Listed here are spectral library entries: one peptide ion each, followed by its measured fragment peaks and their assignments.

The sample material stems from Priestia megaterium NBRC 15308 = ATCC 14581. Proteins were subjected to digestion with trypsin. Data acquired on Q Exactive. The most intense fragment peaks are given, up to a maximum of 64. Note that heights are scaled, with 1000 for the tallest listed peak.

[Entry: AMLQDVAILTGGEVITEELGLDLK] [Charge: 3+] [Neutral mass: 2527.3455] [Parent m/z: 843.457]
mz	RA	annotation
175.089	209	a2
183.113	111
185.165	107
187.071	218	internal GE
197.128	134	internal LT-H2O
201.123	122	internal EV-CO
203.085	342	b2
213.087	77	internal TE-H2O
215.103	87	internal DV
215.139	154	internal LT
216.098	92	internal TGG
229.118	134	internal EV
231.097	197	internal TE
242.149	264	internal LQ
242.186	104	y2-H2O
244.093	281	internal QD
254.149	86
260.196	1000	y2
286.139	875	internal DVA
316.169	119	b3
327.131	83
343.162	242	internal QDV
345.139	160	internal TGGE
357.176	329	internal LQD
360.140	136	internal TEE
367.234	94
371.228	130
373.189	109	internal MLQ
375.223	662	y3
397.171	180
399.223	490	internal DVAI
411.184	82
426.201	96
440.216	110
444.212	102
458.224	102
468.210	91
473.223	157	internal ITEE
482.259	119
488.217	124	internal MLQD
488.308	213	y4
510.257	132
539.285	155
545.329	983	y5
557.293	119
559.253	81	b5
601.300	113
652.365	82
658.321	78	b6
658.414	427	y6
670.376	78
714.381	101
729.358	194	b7
758.359	97
769.445	107	y7-H2O
787.454	347	y7
853.425	81
871.447	83
898.486	82	y8-H2O
916.499	331	y8
1017.544	838	y9
1130.634	343	y10
1131.622	197
1229.693	141	y11
Assignment confidence: 0.99

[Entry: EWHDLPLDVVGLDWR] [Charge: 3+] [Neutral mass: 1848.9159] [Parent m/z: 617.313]
mz	RA	annotation
130.065	12
143.118	15
157.108	12	y1-H2O
158.092	27	y1-NH3
159.092	60	imm(W)
171.149	28
175.119	97	y1
183.149	55	internal LP-CO
187.107	32
198.088	12
201.123	11
211.144	31	internal LP
229.107	19
253.093	73	internal HD
274.118	17	internal DW-CO
286.139	10	internal GLD
299.149	16
302.113	12	internal DW
306.118	17
324.146	19	internal WH
326.171	125	internal DLP
327.141	25
343.190	14	y2-H2O
344.171	75	y2-NH3
348.166	32
361.198	1000	y2
407.182	10
435.176	34	b3-H2O
439.172	38	internal WHD
453.188	36	b3
459.197	12	y3-NH3
476.224	44	y3
503.733	12	b8 2+
550.204	179	b4-H2O
552.263	15
568.215	90	b4
589.309	34	y4
611.293	11
629.307	18	y5-NH3
635.289	41
646.331	385	y5
653.303	30	a5
663.287	143	b5-H2O
665.267	41
665.272	14
667.282	10
681.299	157	b5
691.341	26
731.344	53
745.398	131	y6
750.354	14	a6
760.342	28	b6-H2O
778.352	53	b6
782.313	16
844.463	19	y7
893.378	27
895.392	11
959.497	14	y8
988.455	25	b8-H2O
992.447	57
1006.462	94	b8
1105.528	18	b9
Assignment confidence: 0.99

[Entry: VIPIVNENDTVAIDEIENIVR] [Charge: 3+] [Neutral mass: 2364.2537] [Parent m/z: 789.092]
mz	RA	annotation
175.119	509	y1
183.149	310	internal IP-CO
185.056	53
185.128	94	internal AI
185.165	470	a2
197.128	59
200.140	49	internal NI-CO
201.124	53	internal TV
211.144	282	internal IP
213.160	179	b2
215.139	82	internal EI-CO
217.082	56	internal DT
226.082	57	internal NE-H2O
228.134	70	internal NI
229.119	131	internal ID
240.170	97
243.134	106	internal EI
244.093	120	internal NE
245.077	272	internal DE
246.180	49
257.160	76	y2-NH3
268.165	266
274.187	352	y2
294.181	52
300.156	139	internal AID
310.212	193	b3
339.239	85
357.177	112	internal IEN
358.163	123	internal IDE
367.234	56
376.147	85
387.272	104	y3
424.254	112	internal PIVN
424.694	65
464.276	51
473.160	57	internal NEND
482.741	133
484.288	66	y4-NH3
501.314	597	y4
553.299	136	internal PIVNE
618.276	53
630.357	718	y5
667.340	65	internal PIVNEN
682.380	50
714.327	65
731.358	64
743.440	571	y6
782.363	222
795.329	56
848.373	96
854.476	146	y7-H2O
855.456	66	y7-NH3
865.403	555
866.395	123
872.483	539	y7
883.417	366
927.549	422
964.467	113
982.486	92
987.510	1000	y8
1026.620	50
1053.523	118
1100.597	306	y9
1171.630	409	y10
Assignment confidence: 0.99

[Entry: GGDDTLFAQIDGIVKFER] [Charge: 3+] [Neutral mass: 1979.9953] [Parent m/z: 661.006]
mz	RA	annotation
143.117	38	internal GI-CO
158.092	60	y1-NH3
169.133	54
171.113	44	internal GI
173.055	33	internal GD
175.119	267	y1
183.077	108
183.113	94
185.055	35
187.144	147	internal TL-CO
191.118	120	internal FA-CO
196.144	68
197.128	65	internal TL-H2O
199.071	51	internal DT-H2O
200.103	228	internal AQ
214.155	56
215.138	80	internal TL
217.081	96	internal DT
219.112	115	internal FA
225.123	51
228.170	34	internal VK
230.076	153	b3
231.061	56	internal DD
233.165	124	internal LF-CO
237.124	54
261.160	87	internal LF
284.161	50
286.139	47	internal IDG
288.081	40	internal GDD
294.143	34
296.088	37
298.139	61
304.162	55	y2
312.154	75
314.098	88	internal DDT-H2O
332.108	34	internal DDT
339.167	39
343.160	33
345.104	70	b4
347.171	183	internal FAQ
397.172	40
410.131	64
424.752	103	y7 2+
428.143	49	b5-H2O
446.151	37	b5
451.231	182	y3
482.265	86	y8 2+
513.229	43
579.324	303	y4
593.834	88	y10-H2O 2+
639.289	43
678.392	430	y5
791.474	85	y6
831.477	39	y7-NH3
848.498	1000	y7
945.520	33	y8-H2O
946.498	38	y8-NH3
963.524	746	y8
1076.608	516	y9
1187.645	258	y10-NH3
1204.665	113	y10
1275.698	122	y11
1275.715	80
1422.770	88	y12
Assignment confidence: 0.99

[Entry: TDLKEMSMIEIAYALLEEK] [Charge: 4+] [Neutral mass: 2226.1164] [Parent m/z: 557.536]
mz	RA	annotation
157.134	237	internal IA-CO
171.077	139
183.150	88
185.128	193	internal IA
187.108	141
189.086	90	a2
197.129	170
199.180	259	internal LL-CO
207.113	455	internal AY-CO
211.108	42
213.087	78
215.104	45
215.139	388	internal IE-CO
217.082	261	b2
217.138	122	internal MI-CO
219.079	66	internal MS
220.888	44
225.317	40
227.175	171	internal LL
235.107	486	internal AY
240.133	291
243.134	577	internal IE
245.131	41	internal MI
258.144	1000	y2-H2O
259.093	86	internal EE
271.125	46
276.155	843	y2
298.212	64	internal ALL
299.140	44
306.146	103	internal AYA
314.172	62	internal EIA
348.119	51	internal EMS
348.192	210	internal IAY
356.220	132	internal IEI
369.177	108
372.177	154	internal LEE
385.212	44
387.187	939	y3-H2O
405.199	277	y3
427.259	72
461.210	60
464.746	44
491.275	49
518.283	918	y4
546.252	55
575.780	56
587.300	139	b5
607.261	111
631.365	805	y5
702.407	774	y6
706.764	45
718.338	120	b6
720.340	159
770.348	50
787.361	126	b7-H2O
805.376	228	b7
865.466	423	y7
918.408	290	b8-H2O
936.400	575	b8
937.417	351
962.461	62
1049.502	356	b9
1160.546	85	b10-H2O
1178.540	745	b10
Assignment confidence: 0.99

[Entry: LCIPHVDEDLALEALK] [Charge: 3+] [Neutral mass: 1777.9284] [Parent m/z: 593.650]
mz	RA	annotation
125.107	50
129.102	207	y1-H2O
130.086	183	y1-NH3
144.084	74
147.113	254	y1
157.133	152	internal LA-CO
162.102	60
166.061	196
172.079	43
185.128	156	internal LA
189.105	397	a2
201.087	73	internal EA
201.123	48
207.124	171	internal PH-CO
209.140	145	internal HV-CO
215.139	43	internal LE-CO
217.100	190	b2
235.119	1000	internal PH
237.135	147	internal HV
242.186	50	y2-H2O
243.134	153	internal LE
260.197	197	y2
285.008	185
299.060	38
314.171	295	internal ALE
331.233	292	y3
334.187	120	internal PHV
348.202	38	internal IPH
352.160	39	internal HVD
355.070	98
356.070	154
360.103	47	internal DED
385.208	146	internal ALEA
442.266	101	y4-H2O
449.214	153	internal PHVD
451.212	55	internal CIPH
460.276	204	y4
498.289	41
544.222	38
550.274	53	y10-NH3 2+
573.360	277	y5
578.256	55	internal PHVDE
596.229	89
644.398	311	y6
675.275	44
693.283	295	internal PHVDED
757.482	103	y7
780.351	59
806.365	106
857.388	60
872.506	41	y8
877.403	139
909.381	49
990.486	73
1001.553	59	y9
1022.463	190	b9
1093.508	97
1116.577	224	y10
1119.524	37
1119.537	39
1215.647	220	y11
1352.707	221	y12
1362.687	47
1449.760	125	y13
Assignment confidence: 0.99